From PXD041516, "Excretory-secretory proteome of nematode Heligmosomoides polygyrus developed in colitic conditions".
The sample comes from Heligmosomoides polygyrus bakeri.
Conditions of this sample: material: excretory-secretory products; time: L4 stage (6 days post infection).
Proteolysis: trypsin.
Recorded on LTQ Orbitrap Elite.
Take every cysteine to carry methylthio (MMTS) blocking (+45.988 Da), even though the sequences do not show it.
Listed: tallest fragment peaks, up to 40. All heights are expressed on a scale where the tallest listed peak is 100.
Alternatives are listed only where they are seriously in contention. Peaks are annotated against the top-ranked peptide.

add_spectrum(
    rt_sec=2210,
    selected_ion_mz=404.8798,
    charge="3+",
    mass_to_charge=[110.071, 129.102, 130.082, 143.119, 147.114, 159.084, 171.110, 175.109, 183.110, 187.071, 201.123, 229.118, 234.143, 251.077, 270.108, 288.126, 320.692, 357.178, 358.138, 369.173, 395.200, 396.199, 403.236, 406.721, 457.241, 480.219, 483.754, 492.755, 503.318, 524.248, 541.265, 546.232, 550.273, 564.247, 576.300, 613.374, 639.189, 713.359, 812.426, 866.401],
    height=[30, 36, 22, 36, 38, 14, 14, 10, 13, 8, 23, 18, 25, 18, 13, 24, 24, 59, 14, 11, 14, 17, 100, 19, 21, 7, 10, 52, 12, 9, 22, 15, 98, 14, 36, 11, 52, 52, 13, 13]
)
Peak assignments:
* 550.273 = y11 2+
* 357.178 = y7 2+
* 713.359 = y7
* 492.755 = y10 2+
* 147.114 = y1
* 576.300 = y6
* 129.102 = y1-H2O
* 110.071 = imm(H)
* 234.143 = y2
* 201.123 = a2
* 541.265 = y11-H2O 2+
* 457.241 = y9 2+
* 406.721 = y8 2+
* 229.118 = b2
* 812.426 = y8
* 483.754 = y10-H2O 2+
* 187.071 = internal-DA
Assignment: LDATVHGDVASK
ID confidence: near certain
Elemental formula: C51H85N15O19
Calculated monoisotopic mass: 1211.6146 Da
Mass error: +2.4 ppm
Bond coverage: 8 of 11
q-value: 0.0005
Source protein: protein disulfide-isomerase (HPBE_LOCUS6202, A0A183FHF8)
Stretches of unproven order: G7-A10